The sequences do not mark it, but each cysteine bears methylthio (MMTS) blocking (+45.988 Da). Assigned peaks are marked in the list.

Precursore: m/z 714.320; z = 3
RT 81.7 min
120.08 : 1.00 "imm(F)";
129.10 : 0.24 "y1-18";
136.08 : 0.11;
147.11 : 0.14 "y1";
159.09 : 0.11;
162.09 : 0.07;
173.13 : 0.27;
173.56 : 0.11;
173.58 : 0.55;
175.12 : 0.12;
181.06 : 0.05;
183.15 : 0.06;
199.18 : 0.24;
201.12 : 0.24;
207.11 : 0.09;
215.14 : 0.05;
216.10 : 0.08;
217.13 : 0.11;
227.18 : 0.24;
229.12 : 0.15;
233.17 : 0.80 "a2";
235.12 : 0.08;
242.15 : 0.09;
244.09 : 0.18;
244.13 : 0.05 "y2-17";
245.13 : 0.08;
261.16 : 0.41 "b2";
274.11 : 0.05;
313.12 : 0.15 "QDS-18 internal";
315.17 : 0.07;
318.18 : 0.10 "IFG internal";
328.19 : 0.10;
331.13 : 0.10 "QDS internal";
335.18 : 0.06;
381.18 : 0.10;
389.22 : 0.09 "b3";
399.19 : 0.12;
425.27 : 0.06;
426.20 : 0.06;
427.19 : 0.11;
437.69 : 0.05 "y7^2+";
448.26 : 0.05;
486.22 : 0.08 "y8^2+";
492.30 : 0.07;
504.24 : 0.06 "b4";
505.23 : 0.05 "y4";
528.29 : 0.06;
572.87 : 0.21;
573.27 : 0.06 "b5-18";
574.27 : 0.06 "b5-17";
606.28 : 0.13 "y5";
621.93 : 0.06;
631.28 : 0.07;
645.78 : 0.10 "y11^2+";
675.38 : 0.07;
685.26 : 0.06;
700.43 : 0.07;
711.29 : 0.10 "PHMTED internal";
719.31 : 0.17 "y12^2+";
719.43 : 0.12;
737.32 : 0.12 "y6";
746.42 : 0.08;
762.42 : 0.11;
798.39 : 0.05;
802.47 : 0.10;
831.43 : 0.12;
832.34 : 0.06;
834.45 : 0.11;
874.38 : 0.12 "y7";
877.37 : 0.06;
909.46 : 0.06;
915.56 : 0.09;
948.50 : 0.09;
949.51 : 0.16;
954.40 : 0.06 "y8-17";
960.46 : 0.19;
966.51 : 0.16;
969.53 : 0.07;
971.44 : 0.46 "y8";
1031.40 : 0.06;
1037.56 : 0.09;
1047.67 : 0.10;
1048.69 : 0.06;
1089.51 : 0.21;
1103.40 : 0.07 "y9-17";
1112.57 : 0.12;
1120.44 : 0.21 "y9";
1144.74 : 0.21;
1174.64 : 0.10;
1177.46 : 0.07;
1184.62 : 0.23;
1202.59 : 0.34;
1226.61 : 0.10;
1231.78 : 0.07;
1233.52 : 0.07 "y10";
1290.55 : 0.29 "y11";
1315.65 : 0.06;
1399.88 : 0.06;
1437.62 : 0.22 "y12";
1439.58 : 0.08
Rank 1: FIQDSIFGLCPHMTEDNK (prob. 99%)
Chemical formula: C93H141N23O29S3
Calculated mass: 2139.9428 Da
Share of listed intensity explained: 41%
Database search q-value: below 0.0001
Protein's organism: Mus musculus
Residues whose order the peaks leave open: F1-I2, S5-I6, E15-N17
Further peaks fit a co-eluting peptide: ILLEETAMYFAK/2 at m/z 714.87, with b2 227.18, y4 528.29, y8 960.46, y9 1089.51, y10 1202.59

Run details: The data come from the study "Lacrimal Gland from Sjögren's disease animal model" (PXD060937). Material from Mus musculus was analysed. Recorded for this sample: material: lacrimal gland; strain: NOR/LtJ (NOD-derived); health: Sjögren's disease model (dry eye); time: 38 weeks of age; extract: urea lysate, S-Trap tryptic digest. Protease: trypsin. The instrument in this experiment was Orbitrap Fusion ETD; ions were fragmented by HCD.